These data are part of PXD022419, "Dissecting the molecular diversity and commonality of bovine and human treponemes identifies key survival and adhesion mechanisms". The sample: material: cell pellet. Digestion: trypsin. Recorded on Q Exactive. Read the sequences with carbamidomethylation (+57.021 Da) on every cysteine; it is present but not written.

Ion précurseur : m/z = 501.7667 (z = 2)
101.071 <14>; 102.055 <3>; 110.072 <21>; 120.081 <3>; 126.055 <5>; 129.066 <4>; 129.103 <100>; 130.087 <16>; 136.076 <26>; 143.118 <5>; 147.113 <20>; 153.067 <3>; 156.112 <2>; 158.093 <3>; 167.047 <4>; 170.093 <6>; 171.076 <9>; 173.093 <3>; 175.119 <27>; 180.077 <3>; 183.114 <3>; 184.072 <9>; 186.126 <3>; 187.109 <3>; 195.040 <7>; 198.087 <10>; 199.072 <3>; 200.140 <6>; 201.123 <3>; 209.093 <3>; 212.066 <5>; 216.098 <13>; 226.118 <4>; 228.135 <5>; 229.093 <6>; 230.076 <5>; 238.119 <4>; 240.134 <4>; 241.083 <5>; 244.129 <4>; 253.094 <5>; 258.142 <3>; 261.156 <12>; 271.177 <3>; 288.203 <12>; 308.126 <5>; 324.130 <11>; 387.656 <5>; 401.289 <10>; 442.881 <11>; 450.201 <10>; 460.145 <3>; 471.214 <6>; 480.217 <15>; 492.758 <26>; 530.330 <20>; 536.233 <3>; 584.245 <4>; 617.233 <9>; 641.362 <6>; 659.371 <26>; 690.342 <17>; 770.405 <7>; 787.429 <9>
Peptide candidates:
1) QSQEEIIR (99%)
PTMs: none | Calculated monoisotopic mass: 1001.5142 Da | Matched intensity: 31% | Cleavages seen: 6 of 7 | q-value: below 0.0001 | Precursor neutral mass: 1001.519 Da | Order not shown by the fragments: Q1-S2
Interpreted peaks: 175.12 is y1, 288.20 is y2, 401.29 is y3, 530.33 is y4, 659.37 is y5, 787.43 is y6, 216.10 is b2, 158.09 is y1-NH3, 271.18 is y2-NH3, 641.36 is y5-H2O, 770.41 is y6-NH3, 198.09 is b2-H2O, 199.07 is b2-NH3, 101.07 is a1, 492.76 is precursor-H2O^2, 102.06 is imm(E)